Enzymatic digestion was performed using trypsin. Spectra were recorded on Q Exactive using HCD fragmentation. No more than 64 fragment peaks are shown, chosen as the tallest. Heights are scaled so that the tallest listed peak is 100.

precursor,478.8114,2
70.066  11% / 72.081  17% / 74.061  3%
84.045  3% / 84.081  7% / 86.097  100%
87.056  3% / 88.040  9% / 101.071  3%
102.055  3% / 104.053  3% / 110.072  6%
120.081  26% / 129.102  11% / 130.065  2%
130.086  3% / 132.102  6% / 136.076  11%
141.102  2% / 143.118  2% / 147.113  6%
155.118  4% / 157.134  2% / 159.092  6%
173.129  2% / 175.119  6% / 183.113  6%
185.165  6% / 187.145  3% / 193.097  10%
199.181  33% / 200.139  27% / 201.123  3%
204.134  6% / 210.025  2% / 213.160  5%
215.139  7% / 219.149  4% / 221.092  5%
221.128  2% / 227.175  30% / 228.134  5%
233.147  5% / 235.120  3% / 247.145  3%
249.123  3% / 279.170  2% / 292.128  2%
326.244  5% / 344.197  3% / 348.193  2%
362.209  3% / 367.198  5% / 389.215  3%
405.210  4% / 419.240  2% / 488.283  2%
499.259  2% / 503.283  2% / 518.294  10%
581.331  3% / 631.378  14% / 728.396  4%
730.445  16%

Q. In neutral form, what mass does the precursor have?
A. Computed: 955.608 Da. Method: (m/z − 1.00728) × 2.

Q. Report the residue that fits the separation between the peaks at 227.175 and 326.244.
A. Gap 99.069: valine (V), residue mass 99.068.

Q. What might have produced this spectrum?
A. LLVLLTER, probability 99%

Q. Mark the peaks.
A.
* 175.119 = y1
* 405.210 = y3
* 518.294 = y4
* 631.378 = y5
* 730.445 = y6
* 227.175 = b2
* 326.244 = b3
* 199.181 = a2
* 185.165 = internal LV-CO
* 187.145 = internal LT-CO
* 213.160 = internal LV
* 215.139 = internal LT
* 72.081 = Imm-V
* 74.061 = Imm-T
* 84.045 = Imm-E-H2O
* 86.097 = Imm-L/I
* 102.055 = Imm-E

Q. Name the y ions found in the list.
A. y1, y3, y4, y5 and y6.

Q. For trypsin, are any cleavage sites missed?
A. Zero missed sites.

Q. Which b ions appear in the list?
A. b2 and b3.